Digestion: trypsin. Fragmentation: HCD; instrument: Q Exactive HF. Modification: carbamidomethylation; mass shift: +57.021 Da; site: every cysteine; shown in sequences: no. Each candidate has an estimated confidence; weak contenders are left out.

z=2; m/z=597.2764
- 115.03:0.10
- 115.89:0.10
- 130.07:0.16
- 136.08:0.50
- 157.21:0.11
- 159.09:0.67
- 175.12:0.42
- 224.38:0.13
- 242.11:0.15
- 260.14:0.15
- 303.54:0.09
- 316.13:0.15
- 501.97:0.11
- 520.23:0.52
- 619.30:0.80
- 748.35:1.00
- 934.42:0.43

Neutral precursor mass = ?
Neutral mass = 2 × (m/z − 1.00728) = 1192.538 Da.

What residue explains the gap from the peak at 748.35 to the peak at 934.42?
Delta = 186.07; match: tryptophan (W) (residue mass 186.08).

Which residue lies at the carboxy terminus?
Arginine, written R.

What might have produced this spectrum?
ASTWEVETDR - secure, 99%

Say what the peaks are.
* 159.09 = imm(W)
* 175.12 = y1
* 242.11 = b3-H2O
* 520.23 = y4
* 619.30 = y5
* 748.35 = y6
* 934.42 = y7

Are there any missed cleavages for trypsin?
Count: 0.

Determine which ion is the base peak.
Ion y6 is the peak at m/z 748.35: the last 6 residues (EVETDR), charge 1+.

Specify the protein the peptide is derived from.
Anaphase-promoting complex subunit 4-like WD40 domain-containing protein (SMACR_06119, A0A8S8ZWC2), residues 526 to 535.